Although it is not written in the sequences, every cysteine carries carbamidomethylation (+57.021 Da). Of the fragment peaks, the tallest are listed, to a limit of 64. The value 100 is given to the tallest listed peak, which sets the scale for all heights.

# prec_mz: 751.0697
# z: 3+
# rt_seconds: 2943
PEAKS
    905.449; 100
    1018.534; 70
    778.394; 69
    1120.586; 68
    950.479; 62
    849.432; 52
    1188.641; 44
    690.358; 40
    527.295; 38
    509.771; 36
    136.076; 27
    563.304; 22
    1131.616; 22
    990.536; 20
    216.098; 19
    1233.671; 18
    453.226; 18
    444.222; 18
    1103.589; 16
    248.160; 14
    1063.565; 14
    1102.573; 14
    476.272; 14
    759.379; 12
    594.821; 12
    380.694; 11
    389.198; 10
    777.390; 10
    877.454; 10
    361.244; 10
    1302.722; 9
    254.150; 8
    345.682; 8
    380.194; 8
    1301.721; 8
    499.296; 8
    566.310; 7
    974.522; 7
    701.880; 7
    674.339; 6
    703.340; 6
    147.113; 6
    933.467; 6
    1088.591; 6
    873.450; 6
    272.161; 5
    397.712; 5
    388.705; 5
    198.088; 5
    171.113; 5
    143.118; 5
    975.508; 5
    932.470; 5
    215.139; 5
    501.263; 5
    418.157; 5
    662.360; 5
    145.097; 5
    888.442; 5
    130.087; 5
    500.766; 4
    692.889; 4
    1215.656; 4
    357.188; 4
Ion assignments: 130.087 (y1-NH3) | 136.076 (imm Y) | 143.118 (int GL-CO) | 147.113 (y1) | 171.113 (int GL) | 198.088 (int SQ-H2O) | 215.139 (int LT) | 216.098 (int SQ) | 248.160 (y2) | 254.150 (int GLT-H2O) | 272.161 (int GLT) | 345.682 (b6(2+)) | 357.188 (b3) | 361.244 (y3) | 380.194 (b7-H2O(2+)) | 380.694 (y7-H2O(2+)) | 389.198 (b7(2+)) | 418.157 (int SQSN[Deamidated]) | 444.222 (b8-H2O(2+)) | 453.226 (b8(2+)) | 476.272 (y4) | 499.296 (a5) | 500.766 (b9-H2O(2+)) | 501.263 (b9-H2O(2+) iso1) | 509.771 (b9(2+)) | 527.295 (b5) | 563.304 (y5) | 566.310 (b10(2+)) | 594.821 (b11(2+)) | 662.360 (a6) | 674.339 (y6-NH3) | 690.358 (b6) | 692.889 (b13-H2O(2+)) | 759.379 (b7-H2O) | 777.390 (b7) | 778.394 (y7) | 849.432 (y8) | 877.454 (a8) | 905.449 (b8) | 932.470 (y9-H2O) | 950.479 (y9) | 990.536 (a9) | 1018.534 (b9) | 1063.565 (y10) | 1102.573 (y11-H2O) | 1120.586 (y11) | 1131.616 (b10) | 1188.641 (b11) | 1215.656 (y12-H2O) | 1233.671 (y12) | 1301.721 (b12) | 1302.722 (b12 iso1)
Assignment: RAEGLYSQLLGLTASQSN[Deamidated]LTK
Estimated probability: 0.99
Competing matches: none
Elemental formula: C97H163N27O34; Error: +0.8 ppm; Species: Homo sapiens

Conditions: Origin (species): Homo sapiens. The peptides result from digestion with trypsin. Dissociation method: HCD.